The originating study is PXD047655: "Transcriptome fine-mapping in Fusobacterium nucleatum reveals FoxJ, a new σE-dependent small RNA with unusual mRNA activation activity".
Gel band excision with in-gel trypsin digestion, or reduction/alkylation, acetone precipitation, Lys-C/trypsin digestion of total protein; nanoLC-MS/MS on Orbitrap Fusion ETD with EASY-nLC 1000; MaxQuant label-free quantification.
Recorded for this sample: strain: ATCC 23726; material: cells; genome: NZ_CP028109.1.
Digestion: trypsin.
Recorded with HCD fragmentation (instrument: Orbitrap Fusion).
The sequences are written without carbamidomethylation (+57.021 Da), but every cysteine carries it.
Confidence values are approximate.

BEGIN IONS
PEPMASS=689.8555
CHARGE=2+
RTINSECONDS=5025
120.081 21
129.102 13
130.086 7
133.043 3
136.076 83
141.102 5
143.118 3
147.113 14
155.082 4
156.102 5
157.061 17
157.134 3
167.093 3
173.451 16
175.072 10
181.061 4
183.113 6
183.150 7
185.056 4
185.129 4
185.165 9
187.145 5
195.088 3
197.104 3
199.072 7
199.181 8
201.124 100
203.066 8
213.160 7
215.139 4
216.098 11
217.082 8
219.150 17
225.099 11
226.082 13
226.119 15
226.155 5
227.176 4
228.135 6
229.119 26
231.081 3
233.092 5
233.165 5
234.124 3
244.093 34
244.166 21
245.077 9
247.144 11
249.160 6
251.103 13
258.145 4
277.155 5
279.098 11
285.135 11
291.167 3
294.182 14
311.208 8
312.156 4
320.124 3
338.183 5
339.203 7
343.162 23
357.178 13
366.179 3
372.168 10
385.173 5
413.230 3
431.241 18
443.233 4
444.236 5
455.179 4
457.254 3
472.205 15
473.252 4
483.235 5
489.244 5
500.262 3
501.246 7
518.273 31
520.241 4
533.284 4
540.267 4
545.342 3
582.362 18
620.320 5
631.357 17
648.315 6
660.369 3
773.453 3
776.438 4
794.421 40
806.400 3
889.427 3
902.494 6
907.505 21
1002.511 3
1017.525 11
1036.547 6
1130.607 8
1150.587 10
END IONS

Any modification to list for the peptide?
The answer is no.

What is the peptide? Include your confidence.
DINEIYISHFK
Confidence: 0.99
Alternative assignments: none close

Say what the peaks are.
120.081: immonium F; 129.102: y1-H2O; 130.086: y1-NH3; 136.076: immonium Y; 147.113: y1; 197.104: SH-CO internal; 201.124: a2; 216.098: NE-CO internal; 225.099: SH internal; 226.082: NE-H2O internal; 228.135: IN internal; 229.119: b2; 244.093: NE internal; 277.155: y2-NH3; 285.135: HF internal; 294.182: y2; 338.183: ISH internal; 343.162: b3; 357.178: INE internal; 372.168: SHF internal; 413.230: y3-H2O; 431.241: y3; 455.179: b4-NH3; 472.205: b4; 500.262: y4-H2O; 501.246: y4-NH3; 518.273: y4; 520.241: NEIY internal; 631.357: y5; 794.421: y6; 907.505: y7; 1036.547: y8; 1150.587: y9
Probably co-isolated: VFLDEIDRIEK [z=2] - 247.144: b2; 545.342: y4; 660.369: y5; 773.453: y6; 902.494: y7; 1017.525: y8; 1130.607: y9